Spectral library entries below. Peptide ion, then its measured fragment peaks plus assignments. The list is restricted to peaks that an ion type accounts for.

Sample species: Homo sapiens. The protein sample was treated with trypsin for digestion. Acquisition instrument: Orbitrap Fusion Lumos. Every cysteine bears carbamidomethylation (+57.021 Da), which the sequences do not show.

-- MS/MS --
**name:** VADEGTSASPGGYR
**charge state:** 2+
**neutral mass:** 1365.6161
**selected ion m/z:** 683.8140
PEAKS
[143.117, 281] (a2),[171.112, 236] (b2),[175.118, 88] (y1),
[187.071, 102] (internal AD),[217.081, 95] (internal DE-CO),[245.076, 207] (internal DE),
[286.139, 387] (b3),[302.098, 116] (internal DEG),[316.113, 79] (internal ADE),
[373.134, 40] (internal ADEG),[387.187, 78] (a4),[395.204, 33] (y3),
[403.143, 38] (internal DEGT),[415.182, 91] (b4),[452.225, 45] (y4),
[467.722, 61] (y10-H2O++),[532.250, 77] (y5-NH3),[549.278, 779] (y5),
[555.243, 54] (b6-H2O),[589.753, 52] (y12-H2O++),[625.276, 54] (y13-H2O++),
[636.310, 641] (y6),[642.277, 27] (b7-H2O),[674.813, 35] (p-H2O++),
[675.313, 47] (p-H2O++ isotope),[689.341, 30] (y7-H2O),[707.346, 491] (y7),
[713.314, 24] (b8-H2O),[776.361, 28] (y8-H2O),[794.379, 921] (y8),
[877.418, 32] (y9-H2O),[895.426, 415] (y9),[934.436, 136] (y10-H2O),
[952.447, 1000] (y10),[1063.476, 94] (y11-H2O),[1081.489, 260] (y11),
[1178.505, 103] (y12-H2O),[1196.515, 495] (y12),[1249.549, 27] (y13-H2O),
[1267.553, 145] (y13)
Estimated confidence: confident

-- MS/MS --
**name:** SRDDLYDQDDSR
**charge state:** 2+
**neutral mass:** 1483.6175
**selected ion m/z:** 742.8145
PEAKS
[129.113, 102] (imm. R),[175.118, 173] (y1),[244.140, 133] (b2),
[262.151, 1000] (y2),[377.175, 136] (y3),[474.192, 312] (b4),
[620.262, 194] (y5),[865.368, 442] (b7),[1011.437, 202] (y8),
[1223.477, 661] (b10)
Estimated confidence: confident